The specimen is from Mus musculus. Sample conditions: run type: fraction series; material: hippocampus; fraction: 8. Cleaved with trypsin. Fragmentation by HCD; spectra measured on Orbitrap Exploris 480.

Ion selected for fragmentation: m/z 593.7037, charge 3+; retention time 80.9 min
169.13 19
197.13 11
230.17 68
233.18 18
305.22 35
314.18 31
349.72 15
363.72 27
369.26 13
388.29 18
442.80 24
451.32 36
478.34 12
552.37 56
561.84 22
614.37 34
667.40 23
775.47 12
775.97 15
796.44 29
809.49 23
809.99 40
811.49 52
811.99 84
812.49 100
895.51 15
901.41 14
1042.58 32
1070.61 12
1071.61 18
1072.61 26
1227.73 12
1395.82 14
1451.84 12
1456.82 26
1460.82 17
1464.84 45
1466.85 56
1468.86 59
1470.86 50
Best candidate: [TMTpro]-K[TMTpro]FVEDTK[TMTpro]
Posterior probability: 99%
PTMs: a TMTpro tag on the N-terminus, a TMTpro tag on K1 and a TMTpro tag on K7
Molecular formula: C63[13C]21H138N12[15N]6O22
Monoisotopic mass: 1778.0760 Da
Bond coverage: 6 of 6
Neutral mass: 1778.089 Da
Residues whose order the peaks leave open: none
Fragment matches:
intact tag 305.22
b1++ 369.26
b2++ 442.80
y1 451.32
y2 552.37
b5++ 614.37
y3 667.40
y4 796.44
y5 895.51
y6 1042.58
b5 1227.73